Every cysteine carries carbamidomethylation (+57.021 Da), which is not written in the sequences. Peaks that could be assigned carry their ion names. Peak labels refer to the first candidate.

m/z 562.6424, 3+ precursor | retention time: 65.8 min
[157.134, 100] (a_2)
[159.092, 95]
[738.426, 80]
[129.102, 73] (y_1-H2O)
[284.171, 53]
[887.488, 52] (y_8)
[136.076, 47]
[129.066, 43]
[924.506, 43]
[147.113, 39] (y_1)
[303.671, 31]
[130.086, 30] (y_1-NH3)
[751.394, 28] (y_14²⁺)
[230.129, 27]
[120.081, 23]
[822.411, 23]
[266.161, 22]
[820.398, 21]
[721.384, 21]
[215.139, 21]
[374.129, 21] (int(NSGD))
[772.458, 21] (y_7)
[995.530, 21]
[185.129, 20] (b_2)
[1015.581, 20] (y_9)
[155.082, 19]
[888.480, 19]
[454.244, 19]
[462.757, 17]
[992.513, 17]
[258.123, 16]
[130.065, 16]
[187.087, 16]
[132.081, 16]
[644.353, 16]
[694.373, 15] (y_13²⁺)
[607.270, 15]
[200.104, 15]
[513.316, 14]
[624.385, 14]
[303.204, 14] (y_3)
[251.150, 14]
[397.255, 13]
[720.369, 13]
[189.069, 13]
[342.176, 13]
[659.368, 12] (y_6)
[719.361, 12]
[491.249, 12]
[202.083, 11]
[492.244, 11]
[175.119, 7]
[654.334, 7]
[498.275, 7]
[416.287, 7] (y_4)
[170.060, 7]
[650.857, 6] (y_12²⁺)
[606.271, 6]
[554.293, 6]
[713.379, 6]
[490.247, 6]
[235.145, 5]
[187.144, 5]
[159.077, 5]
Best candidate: AINSGDIKDLNELGVK, confident
PTMs: none
Elemental formula: C72H124N20O26
Explained intensity: 32%
Bond coverage: 10 of 15
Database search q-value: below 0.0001
From protein: Peptide ABC transporter substrate-binding protein (IGS65_006550, A0AAX1K1D8)
Observed mass: 1684.905 Da

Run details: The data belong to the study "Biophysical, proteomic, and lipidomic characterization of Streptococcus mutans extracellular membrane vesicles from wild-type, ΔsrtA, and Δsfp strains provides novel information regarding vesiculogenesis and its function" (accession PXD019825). Source organism: Streptococcus mutans serotype C. Sample details: material: cytoplasmic membrane; medium: Terleckyj defined medium; genotype: wild type. For digestion, trypsin was used. The peptides were measured on Q Exactive HF.